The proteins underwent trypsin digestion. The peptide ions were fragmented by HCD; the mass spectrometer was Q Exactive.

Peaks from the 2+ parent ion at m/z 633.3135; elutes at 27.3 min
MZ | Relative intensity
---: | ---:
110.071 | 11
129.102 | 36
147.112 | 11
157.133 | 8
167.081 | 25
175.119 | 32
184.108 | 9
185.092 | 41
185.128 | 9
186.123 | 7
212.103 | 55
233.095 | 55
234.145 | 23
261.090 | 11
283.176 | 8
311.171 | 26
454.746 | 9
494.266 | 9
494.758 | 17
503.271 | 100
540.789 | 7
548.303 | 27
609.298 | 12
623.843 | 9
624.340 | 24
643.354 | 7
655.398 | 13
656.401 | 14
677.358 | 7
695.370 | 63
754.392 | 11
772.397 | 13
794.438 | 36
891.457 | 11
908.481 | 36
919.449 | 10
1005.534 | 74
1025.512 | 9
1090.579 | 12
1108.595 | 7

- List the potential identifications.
  EMPNVFGKESK
Reliability: 99%

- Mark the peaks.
  147.112: y1, 234.145: y2, 548.303: y5, 695.370: y6, 794.438: y7, 908.481: y8, 454.746: y8^2, 1005.534: y9, 503.271: y9^2, 261.090: b2, 129.102: y1-18, 677.358: y6-18, 891.457: y8-17, 494.266: y9-18^2, 494.758: y9-17^2, 233.095: a2, 184.108: int(PN-28), 186.123: int(GK), 212.103: int(PN), 311.171: int(PNV), 643.354: int(PNVFGK)

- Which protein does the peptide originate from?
  EH domain-containing protein 1 (EHD1, Q9H4M9), residues 317 to 327.

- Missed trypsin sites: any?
  No cut occurred after K8, so the count is 1.

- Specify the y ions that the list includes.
  y1, y2, y5, y6, y7, y8 and y9.

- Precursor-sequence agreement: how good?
  The mass error is +0.2 ppm, as the calculated m/z is 633.3134.